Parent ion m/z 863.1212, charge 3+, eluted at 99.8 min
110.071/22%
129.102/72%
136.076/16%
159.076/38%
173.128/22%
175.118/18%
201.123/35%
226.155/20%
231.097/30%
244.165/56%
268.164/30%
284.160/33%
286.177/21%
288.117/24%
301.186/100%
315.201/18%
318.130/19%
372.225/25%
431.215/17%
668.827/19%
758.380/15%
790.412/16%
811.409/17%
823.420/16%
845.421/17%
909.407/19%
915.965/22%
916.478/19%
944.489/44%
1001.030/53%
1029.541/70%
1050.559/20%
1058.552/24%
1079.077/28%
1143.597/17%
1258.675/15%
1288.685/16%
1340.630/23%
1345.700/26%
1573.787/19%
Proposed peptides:
* ISTEVGITNVDLSTVDKD(cam)QSIAPK [25%]
* ISTEVGITNVDLSTVDK(cam)DQSIAPK [25%]
* ISTEVGITNVDLSTVD(cam)KDQSIAPK [20%]
The fragments leave the site open.
Fragment assignments under the best match: 129.102 y1-H2O; 173.128 a2; 201.123 b2; 226.155 y2-H2O; 231.097 internal TE; 244.165 y2; 284.160 b3-H2O; 315.201 y3; 318.130 internal STE; 431.215 b4; 944.489 y17++; 1001.030 y18++; 1029.541 y19++; 1058.552 y9; 1079.077 y20++; 1143.597 y21++; 1258.675 y11; 1345.700 y12

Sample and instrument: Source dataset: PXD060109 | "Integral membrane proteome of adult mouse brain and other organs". The sample is from Mus musculus. Sample conditions: genotype: wild type; material: bladder; extract: integral membrane fraction (carbonate-extracted); time: adult. The protease here was trypsin.